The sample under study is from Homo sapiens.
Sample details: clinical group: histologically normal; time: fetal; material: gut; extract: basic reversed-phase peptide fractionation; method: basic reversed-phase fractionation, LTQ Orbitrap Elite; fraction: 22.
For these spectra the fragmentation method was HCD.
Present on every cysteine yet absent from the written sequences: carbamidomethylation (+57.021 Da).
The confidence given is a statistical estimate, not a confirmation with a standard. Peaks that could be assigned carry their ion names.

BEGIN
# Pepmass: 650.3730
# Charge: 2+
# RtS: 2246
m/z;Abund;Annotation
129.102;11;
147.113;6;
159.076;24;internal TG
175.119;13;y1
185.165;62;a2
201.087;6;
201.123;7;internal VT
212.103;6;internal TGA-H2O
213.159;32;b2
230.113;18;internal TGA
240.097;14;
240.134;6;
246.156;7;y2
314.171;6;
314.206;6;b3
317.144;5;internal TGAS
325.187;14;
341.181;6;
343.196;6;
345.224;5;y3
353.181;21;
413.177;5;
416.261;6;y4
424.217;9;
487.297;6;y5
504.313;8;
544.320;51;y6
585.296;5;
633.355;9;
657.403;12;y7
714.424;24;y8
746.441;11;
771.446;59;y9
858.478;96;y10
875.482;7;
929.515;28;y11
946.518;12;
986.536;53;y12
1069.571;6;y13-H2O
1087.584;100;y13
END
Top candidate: LVTGASGGIGAAVAR
Probability: 0.99
Intensity explained: 79%; Organism: Homo sapiens; Observed mass: 1298.731 Da